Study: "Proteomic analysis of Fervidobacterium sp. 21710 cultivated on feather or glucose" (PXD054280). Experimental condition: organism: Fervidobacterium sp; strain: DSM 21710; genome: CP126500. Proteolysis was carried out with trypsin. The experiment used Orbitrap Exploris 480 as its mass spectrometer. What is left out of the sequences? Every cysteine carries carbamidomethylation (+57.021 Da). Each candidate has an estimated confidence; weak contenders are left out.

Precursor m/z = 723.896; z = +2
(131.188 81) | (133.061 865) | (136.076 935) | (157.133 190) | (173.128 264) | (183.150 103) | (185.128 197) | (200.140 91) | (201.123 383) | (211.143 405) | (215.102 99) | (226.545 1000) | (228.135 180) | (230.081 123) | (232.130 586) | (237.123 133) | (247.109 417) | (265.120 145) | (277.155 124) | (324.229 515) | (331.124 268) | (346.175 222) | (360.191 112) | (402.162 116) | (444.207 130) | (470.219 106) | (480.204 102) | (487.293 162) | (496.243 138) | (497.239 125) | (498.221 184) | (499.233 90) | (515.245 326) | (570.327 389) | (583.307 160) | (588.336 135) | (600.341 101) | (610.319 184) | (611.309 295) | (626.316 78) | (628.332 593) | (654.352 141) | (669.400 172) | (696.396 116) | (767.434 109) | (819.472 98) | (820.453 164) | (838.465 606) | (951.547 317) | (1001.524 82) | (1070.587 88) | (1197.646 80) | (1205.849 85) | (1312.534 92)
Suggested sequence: IASENLPLIYTVN
Confidence: 50%
Not ruled out: LASENLPLIYTVN - 50%
Precursor neutral mass: 1445.777 Da
Peak assignments for the first candidate: y1+ 133.061 | y2+ 232.130 | y4+ 496.243 | y7+ 819.472 | b2+ 185.128 | b5+ 515.245 | b6+ 628.332 | b8+ 838.465 | b9+ 951.547 | y2-NH3+ 215.102 | b5-H2O+ 497.239 | b5-NH3+ 498.221 | b6-H2O+ 610.319 | b6-NH3+ 611.309 | b8-H2O+ 820.453 | b11-H2O+ 1197.646 | a2+ 157.133 | internal TV-CO 173.128 | internal LP-CO 183.150 | internal NL-CO 200.140 | internal TV 201.123 | internal LP 211.143 | internal NL 228.135 | internal YT-CO 237.123 | internal YT-H2O 247.109 | internal YT 265.120 | internal IY 277.155 | internal LPL 324.229 | internal SEN 331.124 | internal ASEN 402.162 | internal SENL 444.207 | internal PLIY 487.293 | internal PLIYT 588.336 | imm(Y) 136.076